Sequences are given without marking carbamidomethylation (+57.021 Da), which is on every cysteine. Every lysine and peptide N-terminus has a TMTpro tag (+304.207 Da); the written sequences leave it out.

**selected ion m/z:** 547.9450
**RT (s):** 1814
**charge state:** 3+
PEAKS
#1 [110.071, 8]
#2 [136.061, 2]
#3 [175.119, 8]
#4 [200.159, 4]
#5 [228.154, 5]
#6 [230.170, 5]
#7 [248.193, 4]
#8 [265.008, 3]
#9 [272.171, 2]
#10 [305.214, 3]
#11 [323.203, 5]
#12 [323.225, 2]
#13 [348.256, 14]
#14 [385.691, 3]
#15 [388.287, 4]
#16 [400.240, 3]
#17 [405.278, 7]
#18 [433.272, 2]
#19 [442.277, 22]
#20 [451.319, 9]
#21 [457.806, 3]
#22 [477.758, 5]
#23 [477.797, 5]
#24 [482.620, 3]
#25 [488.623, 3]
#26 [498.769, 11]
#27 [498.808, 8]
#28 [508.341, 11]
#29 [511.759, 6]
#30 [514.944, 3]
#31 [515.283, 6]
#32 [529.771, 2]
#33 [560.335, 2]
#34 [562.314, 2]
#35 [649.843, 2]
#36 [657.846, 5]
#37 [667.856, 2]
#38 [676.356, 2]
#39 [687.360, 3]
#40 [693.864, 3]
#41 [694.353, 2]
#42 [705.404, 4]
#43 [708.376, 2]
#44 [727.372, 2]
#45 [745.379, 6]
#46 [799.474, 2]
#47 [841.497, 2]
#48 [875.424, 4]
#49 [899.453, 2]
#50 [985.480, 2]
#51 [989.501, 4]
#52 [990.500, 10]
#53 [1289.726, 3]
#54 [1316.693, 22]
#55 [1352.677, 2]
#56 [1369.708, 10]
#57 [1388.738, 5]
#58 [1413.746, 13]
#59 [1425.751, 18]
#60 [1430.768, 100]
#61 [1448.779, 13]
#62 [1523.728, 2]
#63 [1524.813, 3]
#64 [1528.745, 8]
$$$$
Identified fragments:
| m/z | ion |
|---|---|
| 451.319 | y1 +K |
| 508.341 | y2 +G |
| 323.203 | y3^2 +H |
| 799.474 | y5 +PG |
| 400.240 | y5^2 |
| 433.272 | b1 +Q |
| 562.314 | b2 +E |
| 676.356 | b3 +N |
| 745.379 | b4-H3PO4 |
| 899.453 | b6-H3PO4 |
| 405.278 | a1 |
| 515.283 | precursor-H3PO4^3 |
| 110.071 | immonium H |
| 305.214 | intact tag |
Peptide: QENS[Phospho]PGHGK, 90%
Mods: phosphorylation on S4 | Precursor error: -2.3 ppm | Explained intensity: 15% | Backbone bonds with an ion: 7 of 8 | From protein: Angiomotin-like protein 1 (Amotl1, Q9D4H4) | Residues: 933-941 | Protein's organism: Mus musculus | Order not fixed by the main ion series: P5-G6

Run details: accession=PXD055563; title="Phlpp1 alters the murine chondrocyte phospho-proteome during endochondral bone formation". Species sampled: Mus musculus. Protein cleavage by trypsin. MS used: Orbitrap Fusion Lumos.